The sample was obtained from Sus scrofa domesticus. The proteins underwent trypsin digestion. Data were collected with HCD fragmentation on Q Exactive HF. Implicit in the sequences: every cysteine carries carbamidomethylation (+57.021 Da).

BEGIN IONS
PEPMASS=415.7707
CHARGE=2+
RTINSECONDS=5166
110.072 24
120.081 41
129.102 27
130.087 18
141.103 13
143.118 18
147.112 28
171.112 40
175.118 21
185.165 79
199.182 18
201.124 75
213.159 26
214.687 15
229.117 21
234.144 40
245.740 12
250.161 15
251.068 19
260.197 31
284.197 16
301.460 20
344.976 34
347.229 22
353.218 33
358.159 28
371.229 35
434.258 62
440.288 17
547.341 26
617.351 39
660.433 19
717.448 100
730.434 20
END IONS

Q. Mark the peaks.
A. [(147.11, "y1 +K"), (234.14, "y2 +S"), (347.23, "y3 +L"), (434.26, "y4 +S"), (547.34, "y5 +I"), (660.43, "y6 +L"), (717.45, "y7 +G"), (171.11, "b2 +IG"), (284.20, "b3 +L"), (129.10, "y1-H2O"), (130.09, "y1-NH3"), (143.12, "a2"), (371.23, "int GLIS")]

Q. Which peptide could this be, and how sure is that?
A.
  IGLISLSK (confidence 99%)

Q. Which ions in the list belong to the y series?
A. y1, y2, y3, y4, y5, y6 and y7.

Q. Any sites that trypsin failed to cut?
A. Zero.